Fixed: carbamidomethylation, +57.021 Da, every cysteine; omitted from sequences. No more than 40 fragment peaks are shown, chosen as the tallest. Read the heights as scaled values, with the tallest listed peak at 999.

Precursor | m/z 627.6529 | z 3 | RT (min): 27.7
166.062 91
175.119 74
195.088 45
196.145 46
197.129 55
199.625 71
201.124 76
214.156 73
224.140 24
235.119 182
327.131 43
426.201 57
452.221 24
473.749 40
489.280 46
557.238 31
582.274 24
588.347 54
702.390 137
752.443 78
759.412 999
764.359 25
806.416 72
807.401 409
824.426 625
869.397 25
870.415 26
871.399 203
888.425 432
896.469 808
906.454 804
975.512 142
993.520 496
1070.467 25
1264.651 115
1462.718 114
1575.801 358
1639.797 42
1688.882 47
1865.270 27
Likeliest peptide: QLLM[Oxidation]DRDPHGNVQVSR
Probability correct: 99%
Molecular formula: C77H129N27O26S; Calculated mass: 1879.9323 Da; Intensity explained: 71%; Precursor neutral mass: 1879.937 Da; Stretches of unproven order: Q1-L2, L3-D5, R6-D7, Q13-S15
Annotation:
759.412  y7
896.469  y8
824.426  b7-CH4SO
993.520  y9
888.425  b7
1575.801  y14-CH4SO
871.399  b7-NH3
235.119  internal PH
975.512  y9-H2O
702.390  y6
1264.651  y11
1462.718  y13-CH4SO
175.119  y1
214.156  a2
588.347  y5
1688.882  y15-CH4SO
489.280  y4
195.088  internal HG
1639.797  y14
870.415  b7-H2O
224.140  b2-H2O

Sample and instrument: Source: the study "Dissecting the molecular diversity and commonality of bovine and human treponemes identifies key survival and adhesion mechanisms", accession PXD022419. For digestion, trypsin was used. Spectra were acquired on Q Exactive.